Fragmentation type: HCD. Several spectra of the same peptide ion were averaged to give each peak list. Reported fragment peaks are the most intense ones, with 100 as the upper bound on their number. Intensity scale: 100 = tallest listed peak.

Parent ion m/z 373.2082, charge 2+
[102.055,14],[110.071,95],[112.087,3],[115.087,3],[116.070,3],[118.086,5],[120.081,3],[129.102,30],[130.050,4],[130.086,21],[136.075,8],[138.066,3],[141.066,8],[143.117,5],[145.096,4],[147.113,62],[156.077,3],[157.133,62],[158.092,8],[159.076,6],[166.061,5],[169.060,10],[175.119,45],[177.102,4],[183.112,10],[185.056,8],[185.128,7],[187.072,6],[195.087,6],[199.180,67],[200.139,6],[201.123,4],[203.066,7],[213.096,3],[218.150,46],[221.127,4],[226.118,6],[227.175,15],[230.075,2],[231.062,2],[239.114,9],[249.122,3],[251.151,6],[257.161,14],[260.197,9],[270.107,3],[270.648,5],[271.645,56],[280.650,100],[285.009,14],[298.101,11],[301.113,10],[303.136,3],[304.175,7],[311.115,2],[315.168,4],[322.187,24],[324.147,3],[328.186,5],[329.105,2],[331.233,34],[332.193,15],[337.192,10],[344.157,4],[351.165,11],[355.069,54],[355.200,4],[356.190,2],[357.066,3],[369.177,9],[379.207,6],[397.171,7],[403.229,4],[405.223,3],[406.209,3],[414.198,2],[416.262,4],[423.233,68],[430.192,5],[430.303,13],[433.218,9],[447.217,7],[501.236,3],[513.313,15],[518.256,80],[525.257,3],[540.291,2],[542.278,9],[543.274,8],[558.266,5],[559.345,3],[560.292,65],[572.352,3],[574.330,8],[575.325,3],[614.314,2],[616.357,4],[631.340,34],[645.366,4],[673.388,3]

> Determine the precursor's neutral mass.
That works out to 744.402 Da: (m/z − 1.00728) × 2.

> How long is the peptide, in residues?
7 residues in total.

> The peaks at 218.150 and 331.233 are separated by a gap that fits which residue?
Difference 113.083, in line with leucine or isoleucine (L/I) (residue mass 113.084).

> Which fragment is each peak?
* 147.113 = y1
* 218.150 = y2
* 331.233 = y3
* 430.303 = y4
* 559.345 = y5
* 187.072 = b2
* 129.102 = y1-H2O
* 130.086 = y1-NH3
* 200.139 = y2-H2O
* 201.123 = y2-NH3
* 169.060 = b2-H2O
* 298.101 = b3-H2O
* 397.171 = b4-H2O
* 102.055 = a1
* 159.076 = a2

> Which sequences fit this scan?
EGEVLAK
Certainty: confident, 99%

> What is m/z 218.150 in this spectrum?
m/z 218.150 is labelled y2, which refers to the last 2 residues (AK), charge 1+.

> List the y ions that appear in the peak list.
y1, y2, y3, y4 and y5.

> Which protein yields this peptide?
Uncharacterized protein YhiI (yhiI, P37626), residues 71 to 77.

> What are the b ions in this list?
b2.